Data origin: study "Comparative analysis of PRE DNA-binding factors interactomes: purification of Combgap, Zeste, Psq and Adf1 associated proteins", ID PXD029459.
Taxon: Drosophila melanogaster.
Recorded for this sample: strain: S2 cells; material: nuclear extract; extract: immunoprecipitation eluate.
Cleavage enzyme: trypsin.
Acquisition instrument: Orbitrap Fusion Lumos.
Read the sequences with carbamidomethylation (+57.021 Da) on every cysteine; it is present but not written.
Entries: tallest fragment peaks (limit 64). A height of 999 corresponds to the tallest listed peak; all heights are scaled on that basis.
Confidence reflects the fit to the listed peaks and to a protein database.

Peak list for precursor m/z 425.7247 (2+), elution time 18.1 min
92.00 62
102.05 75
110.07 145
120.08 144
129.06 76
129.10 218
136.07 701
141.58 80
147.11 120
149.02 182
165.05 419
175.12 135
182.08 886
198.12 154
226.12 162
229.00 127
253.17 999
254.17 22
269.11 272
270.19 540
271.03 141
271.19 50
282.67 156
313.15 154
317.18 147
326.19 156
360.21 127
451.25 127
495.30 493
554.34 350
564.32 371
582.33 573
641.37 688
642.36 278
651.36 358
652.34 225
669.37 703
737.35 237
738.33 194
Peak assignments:
ion	m/z
y1 +Y	182.08
y2 +S	269.11
y6	737.35
b2 +IR	270.19
b4 +PQ	495.30
b5 +S	582.33
b6 +S	669.37
b2-NH3	253.17
b5-H2O	564.32
b5-H2O++	282.67
b6-H2O	651.36
b6-NH3	652.34
b6-H2O++	326.19
a6	641.37
internal-PQ-CO	198.12
internal-PQ	226.12
Y immonium	136.07
Suggested sequence: IRPQSSY
Match probability: 0.98
Also possible: none
Formula: C37H59N11O12
Precursor mass error: +0.4 ppm
Bonds covered: 5 of 6
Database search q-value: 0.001
From protein: non-specific serine/threonine protein kinase (dop, Q9VUQ9)
Protein positions: 108-114
Protein's organism: Drosophila melanogaster
Observed mass: 849.435 Da